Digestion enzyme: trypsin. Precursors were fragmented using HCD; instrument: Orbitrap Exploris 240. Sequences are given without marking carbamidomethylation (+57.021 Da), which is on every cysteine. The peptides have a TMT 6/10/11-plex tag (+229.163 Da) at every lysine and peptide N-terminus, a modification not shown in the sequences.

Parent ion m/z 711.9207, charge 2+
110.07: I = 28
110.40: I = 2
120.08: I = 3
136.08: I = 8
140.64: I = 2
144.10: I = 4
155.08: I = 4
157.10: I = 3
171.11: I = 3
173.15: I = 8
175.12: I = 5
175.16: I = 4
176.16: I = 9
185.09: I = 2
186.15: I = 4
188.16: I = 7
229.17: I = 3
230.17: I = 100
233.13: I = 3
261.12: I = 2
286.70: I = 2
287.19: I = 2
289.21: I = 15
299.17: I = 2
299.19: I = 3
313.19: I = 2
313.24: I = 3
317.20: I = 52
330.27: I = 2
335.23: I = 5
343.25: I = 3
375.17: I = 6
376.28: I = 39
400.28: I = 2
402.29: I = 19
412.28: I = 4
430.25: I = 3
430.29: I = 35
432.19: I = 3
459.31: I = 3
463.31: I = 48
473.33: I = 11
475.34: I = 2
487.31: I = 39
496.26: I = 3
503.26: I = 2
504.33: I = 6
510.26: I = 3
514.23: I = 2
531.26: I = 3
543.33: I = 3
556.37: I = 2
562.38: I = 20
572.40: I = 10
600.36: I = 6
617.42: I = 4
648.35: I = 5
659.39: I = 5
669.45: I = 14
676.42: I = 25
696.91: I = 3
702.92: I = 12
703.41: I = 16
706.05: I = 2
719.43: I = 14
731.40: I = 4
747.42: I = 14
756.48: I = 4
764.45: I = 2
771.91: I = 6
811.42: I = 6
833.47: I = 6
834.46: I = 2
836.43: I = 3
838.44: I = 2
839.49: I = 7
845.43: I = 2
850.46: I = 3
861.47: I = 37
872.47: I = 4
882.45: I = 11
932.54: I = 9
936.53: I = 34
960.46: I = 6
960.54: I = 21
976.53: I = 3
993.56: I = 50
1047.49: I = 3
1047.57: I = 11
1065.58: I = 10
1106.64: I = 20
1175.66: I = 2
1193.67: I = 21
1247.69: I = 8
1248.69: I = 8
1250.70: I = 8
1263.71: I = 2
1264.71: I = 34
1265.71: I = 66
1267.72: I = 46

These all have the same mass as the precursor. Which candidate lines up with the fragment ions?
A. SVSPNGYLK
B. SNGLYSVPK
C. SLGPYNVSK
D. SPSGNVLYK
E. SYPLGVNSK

C; SLGPYNVSK. Looking at matched b and y ions, we get 5 for A, 6 for B, 15 for C, 4 for D and 8 for E.

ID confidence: almost certain, 99%
Fragment annotation:
m/z 136.08: Imm-Y
m/z 155.08: int(GP)
m/z 171.11: int(LG)
m/z 230.17: whole tag
m/z 233.13: int(PY-CO)
m/z 261.12: int(PY)
m/z 289.21: a1
m/z 317.20: b1
m/z 375.17: int(PYN)
m/z 376.28: y1
m/z 402.29: a2
m/z 412.28: b2-H2O
m/z 430.29: b2
m/z 432.19: int(GPYN)
m/z 459.31: a3
m/z 463.31: y2
m/z 487.31: b3
m/z 562.38: y3
m/z 659.39: y4-NH3
m/z 676.42: y4
m/z 702.92: precursor-H2O++
m/z 703.41: precursor-NH3++
m/z 719.43: a5
m/z 747.42: b5
m/z 833.47: a6
m/z 839.49: y5
m/z 861.47: b6
m/z 932.54: a7
m/z 936.53: y6
m/z 960.54: b7
m/z 976.53: y7-NH3
m/z 993.56: y7
m/z 1047.57: b8
m/z 1106.64: y8